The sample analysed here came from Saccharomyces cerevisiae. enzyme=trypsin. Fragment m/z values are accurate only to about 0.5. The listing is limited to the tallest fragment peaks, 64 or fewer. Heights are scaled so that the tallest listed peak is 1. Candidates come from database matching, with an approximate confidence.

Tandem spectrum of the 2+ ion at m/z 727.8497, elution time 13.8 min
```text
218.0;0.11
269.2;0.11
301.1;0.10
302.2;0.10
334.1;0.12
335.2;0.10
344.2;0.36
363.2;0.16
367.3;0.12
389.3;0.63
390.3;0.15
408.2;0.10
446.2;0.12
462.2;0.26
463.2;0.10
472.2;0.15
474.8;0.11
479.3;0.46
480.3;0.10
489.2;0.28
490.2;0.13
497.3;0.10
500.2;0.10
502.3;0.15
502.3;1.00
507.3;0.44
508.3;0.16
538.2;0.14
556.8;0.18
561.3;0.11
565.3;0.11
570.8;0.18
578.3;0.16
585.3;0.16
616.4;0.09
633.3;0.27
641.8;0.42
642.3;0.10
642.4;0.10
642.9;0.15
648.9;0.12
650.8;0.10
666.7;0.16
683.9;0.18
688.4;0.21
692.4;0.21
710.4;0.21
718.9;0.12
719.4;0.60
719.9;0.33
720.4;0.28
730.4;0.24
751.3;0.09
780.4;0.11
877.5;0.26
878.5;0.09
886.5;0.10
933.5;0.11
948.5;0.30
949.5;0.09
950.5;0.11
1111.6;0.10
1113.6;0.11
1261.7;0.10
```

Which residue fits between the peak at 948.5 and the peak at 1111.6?
Difference 163.1, in line with tyrosine (Y) (residue mass 163.1).

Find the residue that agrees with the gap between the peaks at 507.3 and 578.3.
The peaks are 71.0 apart, matching alanine (A) with residue mass 71.0.

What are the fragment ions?
389.3 y5+ | 502.3 y6+ | 730.4 y8+ | 877.5 y9+ | 948.5 y10+ | 474.8 y10++ | 1111.6 y11+ | 641.8 y13++ | 692.4 y14++ | 344.2 b4+ | 507.3 b5+ | 578.3 b6+ | 269.2 b3-H2O+ | 489.2 b5-H2O+ | 561.3 b6-NH3+ | 479.3 a5+ | 718.9 parent-H2O++ | 390.3 y5+ isotope | 508.3 b5+ isotope | 878.5 y9+ isotope | 949.5 y10+ isotope

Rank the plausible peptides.
ATNGYAM(ox)DLIGGGAK
Certainty: confident, 99%
Alternatives: none

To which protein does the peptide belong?
NPC intracellular sterol transporter 1-related protein 1 (NCR1, Q12200), residues 163 to 177.